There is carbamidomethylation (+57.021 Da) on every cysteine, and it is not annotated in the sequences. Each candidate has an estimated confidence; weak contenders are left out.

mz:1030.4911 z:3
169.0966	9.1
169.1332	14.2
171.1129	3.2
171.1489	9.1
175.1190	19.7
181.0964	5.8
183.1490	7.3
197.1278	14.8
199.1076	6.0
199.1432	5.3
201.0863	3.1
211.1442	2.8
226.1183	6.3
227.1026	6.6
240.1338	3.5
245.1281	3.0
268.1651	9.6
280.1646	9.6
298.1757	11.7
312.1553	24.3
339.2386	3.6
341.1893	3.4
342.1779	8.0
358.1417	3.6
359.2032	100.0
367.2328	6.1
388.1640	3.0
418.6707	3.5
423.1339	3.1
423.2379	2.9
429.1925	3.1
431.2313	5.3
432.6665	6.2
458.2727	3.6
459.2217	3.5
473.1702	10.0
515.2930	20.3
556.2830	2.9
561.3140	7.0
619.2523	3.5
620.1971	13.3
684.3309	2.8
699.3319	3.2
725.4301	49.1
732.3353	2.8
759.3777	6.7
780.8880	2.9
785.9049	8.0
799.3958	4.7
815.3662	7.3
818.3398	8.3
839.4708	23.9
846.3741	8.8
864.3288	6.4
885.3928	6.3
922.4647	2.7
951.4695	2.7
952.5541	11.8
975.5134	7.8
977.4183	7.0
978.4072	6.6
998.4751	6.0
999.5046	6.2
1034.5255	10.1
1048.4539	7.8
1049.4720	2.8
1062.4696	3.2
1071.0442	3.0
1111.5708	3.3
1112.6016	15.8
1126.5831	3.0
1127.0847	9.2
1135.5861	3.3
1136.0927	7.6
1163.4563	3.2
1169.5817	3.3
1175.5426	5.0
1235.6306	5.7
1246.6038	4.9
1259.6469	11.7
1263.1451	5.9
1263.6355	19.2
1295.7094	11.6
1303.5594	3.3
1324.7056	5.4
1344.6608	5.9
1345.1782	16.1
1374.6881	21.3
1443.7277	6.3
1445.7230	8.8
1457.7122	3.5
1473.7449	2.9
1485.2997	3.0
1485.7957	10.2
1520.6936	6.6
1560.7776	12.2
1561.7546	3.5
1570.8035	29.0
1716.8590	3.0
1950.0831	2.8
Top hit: VVPMEDM[Oxidation]PFLADGTPVDFCLNPLGVPSR - 80%; or VVPM[Oxidation]EDMPFLADGTPVDFCLNPLGVPSR - 10%
Source protein: DNA-directed RNA polymerase subunit beta (rpoB, Q5LMQ5)
Residues: 1111-1138
Species: Ruegeria pomeroyi
Precursor neutral mass: 3088.451 Da
Annotated peaks for the first candidate:
- internal VP-CO, 169.1332
- internal LG, 171.1129
- a2, 171.1489
- y1, 175.1190
- internal TP-H2O, 181.0964
- internal PL-CO, 183.1490
- internal VP, 197.1278
- internal TP, 199.1076
- b2, 199.1432
- internal PL, 211.1442
- y2-NH3, 245.1281
- internal PLG, 268.1651
- internal TPV-H2O, 280.1646
- internal TPV, 298.1757
- internal PVD, 312.1553
- y3-H2O, 341.1893
- y3-NH3, 342.1779
- internal PME, 358.1417
- y3, 359.2032
- internal PLGV, 367.2328
- internal CLN, 388.1640
- internal DFC, 423.1339
- y4, 458.2727
- internal PVDF, 459.2217
- internal PMED, 473.1702
- y5, 515.2930
- b5, 556.2830
- internal PVDFC, 619.2523
- y7, 725.4301
- internal PVDFCL, 732.3353
- y14++, 785.9049
- b7, 818.3398
- y8, 839.4708
- y17++, 922.4647
- y9, 952.5541
- b9, 1062.4696
- y10, 1112.6016
- b10, 1175.5426
- b11, 1246.6038
- y11, 1259.6469
- y12, 1374.6881
- y13, 1473.7449
- y14, 1570.8035

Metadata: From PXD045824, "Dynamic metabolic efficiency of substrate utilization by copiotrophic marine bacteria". Species in the dataset: Alteromonas macleodii and Ruegeria pomeroyi DSS-3. The sample: strain: DSS-3; material: cells; medium: acetate. The protease used was trypsin. The instrument was Orbitrap Fusion.